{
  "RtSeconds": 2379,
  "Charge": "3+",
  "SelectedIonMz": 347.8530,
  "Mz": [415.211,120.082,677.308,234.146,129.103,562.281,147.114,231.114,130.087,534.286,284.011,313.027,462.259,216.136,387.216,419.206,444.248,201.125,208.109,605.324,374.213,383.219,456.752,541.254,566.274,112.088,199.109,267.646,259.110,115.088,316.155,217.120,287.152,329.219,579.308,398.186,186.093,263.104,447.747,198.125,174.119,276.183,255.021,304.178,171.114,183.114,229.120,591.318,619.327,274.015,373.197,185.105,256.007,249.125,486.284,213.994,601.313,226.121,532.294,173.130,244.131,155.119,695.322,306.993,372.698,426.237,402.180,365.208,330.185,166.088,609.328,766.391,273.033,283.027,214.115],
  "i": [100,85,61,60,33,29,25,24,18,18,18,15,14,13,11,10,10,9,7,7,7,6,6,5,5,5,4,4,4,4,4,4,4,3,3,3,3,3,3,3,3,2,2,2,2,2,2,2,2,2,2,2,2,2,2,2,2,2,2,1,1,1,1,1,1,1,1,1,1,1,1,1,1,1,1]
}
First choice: EFRFDLSK
Reliability: 0.99
Molecular formula: C48H72N12O14
Calculated mass: 1040.5291 Da
Cleavages seen: 7 of 7
From protein: Bone morphogenetic protein 7 (BMP7, P18075)
Organism: Homo sapiens
Observed mass: 1040.537 Da
Fragment matches:
* 415.21 = b3-H2O
* 120.08 = imm(F)
* 677.31 = b5-H2O
* 234.15 = y2
* 129.10 = y1-H2O
* 562.28 = b4-H2O
* 147.11 = y1
* 130.09 = y1-NH3
* 462.26 = y4
* 216.14 = y2-H2O
* 419.21 = RFD internal
* 444.25 = y4-H2O
* 201.13 = LS internal
* 208.11 = b3-H2O(2+)
* 374.21 = y6-H2O(2+)
* 383.22 = y6(2+)
* 456.75 = y7(2+)
* 566.27 = FRFD internal
* 112.09 = imm(R-NH3)
* 259.11 = b2-H2O
* 316.16 = DLS internal
* 217.12 = y2-NH3
* 329.22 = y3-H2O
* 263.10 = FD internal
* 447.75 = y7-H2O(2+)
* 174.12 = y3(2+)
* 276.18 = FR-CO internal
* 304.18 = FR internal
* 183.11 = LS-H2O internal
* 229.12 = DL internal
* 591.32 = y5-H2O
* 249.13 = a2
* 532.29 = RFDL internal
* 173.13 = LS-CO internal
* 695.32 = b5
* 609.33 = y5

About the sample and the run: Sample origin: Homo sapiens. Protease used: trypsin. Fragmentation method: HCD.